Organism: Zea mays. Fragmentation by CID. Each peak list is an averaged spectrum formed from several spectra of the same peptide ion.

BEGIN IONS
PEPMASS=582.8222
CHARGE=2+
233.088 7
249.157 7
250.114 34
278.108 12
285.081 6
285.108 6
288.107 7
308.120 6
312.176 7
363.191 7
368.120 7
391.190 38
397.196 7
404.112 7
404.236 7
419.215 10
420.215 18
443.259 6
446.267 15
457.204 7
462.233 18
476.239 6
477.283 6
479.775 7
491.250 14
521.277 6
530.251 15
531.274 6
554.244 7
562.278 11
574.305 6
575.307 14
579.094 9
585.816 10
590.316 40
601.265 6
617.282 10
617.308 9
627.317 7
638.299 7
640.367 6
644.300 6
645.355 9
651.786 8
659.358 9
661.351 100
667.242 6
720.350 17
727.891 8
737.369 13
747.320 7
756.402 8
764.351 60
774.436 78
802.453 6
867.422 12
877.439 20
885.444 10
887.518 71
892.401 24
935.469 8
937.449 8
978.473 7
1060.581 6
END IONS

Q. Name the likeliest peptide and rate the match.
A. NYLLAVAGSTR (prob. 0.99)

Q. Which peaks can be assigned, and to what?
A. a2 250.114; b2 278.108; y3 363.191; b3 391.190; y4 420.215; y5 491.250; precursor-NH3 2+ 574.305; b5 575.307; y6 590.316; y7 661.351; y8 774.436; y9 887.518

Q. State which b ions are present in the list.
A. b2, b3 and b5.

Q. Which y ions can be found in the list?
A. y3, y4, y5, y6, y7, y8 and y9.

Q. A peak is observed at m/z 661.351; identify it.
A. You are looking at y7 at m/z 661.351, which corresponds to the last 7 residues (AVAGSTR), charge 1+.

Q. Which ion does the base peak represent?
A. m/z: 661.351 | Ion: y7 | Description: the last 7 residues (AVAGSTR), charge 1+